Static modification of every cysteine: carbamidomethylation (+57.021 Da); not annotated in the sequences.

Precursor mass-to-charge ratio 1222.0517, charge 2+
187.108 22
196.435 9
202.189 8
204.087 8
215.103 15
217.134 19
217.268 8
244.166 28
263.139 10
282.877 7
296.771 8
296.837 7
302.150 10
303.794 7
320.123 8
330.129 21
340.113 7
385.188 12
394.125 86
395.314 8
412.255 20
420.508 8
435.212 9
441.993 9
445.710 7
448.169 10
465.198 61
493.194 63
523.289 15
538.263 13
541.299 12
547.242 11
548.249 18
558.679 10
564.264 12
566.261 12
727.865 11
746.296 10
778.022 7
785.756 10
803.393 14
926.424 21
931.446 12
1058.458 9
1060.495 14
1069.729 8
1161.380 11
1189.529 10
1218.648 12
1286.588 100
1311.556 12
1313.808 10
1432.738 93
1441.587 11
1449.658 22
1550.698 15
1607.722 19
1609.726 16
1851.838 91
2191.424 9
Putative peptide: YDDVVPFGTYPEEQFDEPAPK
Reliability: confident
Alternative assignments: -
Elemental formula: C113H155N23O38; Error: -0.6 ppm; Share of listed intensity explained: 60%; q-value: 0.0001; From protein: Si:dkey-17e16.9 (LOC115573718, A0A671WXM6); Species: Sparus aurata; Precursor neutral mass: 2442.089 Da; Residues the ladder does not order: Y1-D3, P6-F7, F15-D16, P18-A19, P20-K21
Fragment ions: 187.108 -> internal DV-CO, 215.103 -> internal DV, 244.166 -> y_2, 302.150 -> internal PFG, 330.129 -> internal DDV, 394.125 -> b_3, 412.255 -> y_4, 465.198 -> a_4, 493.194 -> b_4, 523.289 -> y_5-H2O, 541.299 -> y_5, 566.261 -> internal PFGTY, 746.296 -> internal PEEQFD, 803.393 -> y_7, 926.424 -> y_16^2, 931.446 -> y_8, 1060.495 -> y_9, 1189.529 -> y_10, 1286.588 -> y_11, 1449.658 -> y_12, 1550.698 -> y_13, 1607.722 -> y_14, 1851.838 -> y_16

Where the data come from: The sample material stems from Sparus aurata. Sample conditions: material: skin mucus; treatment: hypoxia. The protease used was trypsin. Data were collected on Q Exactive.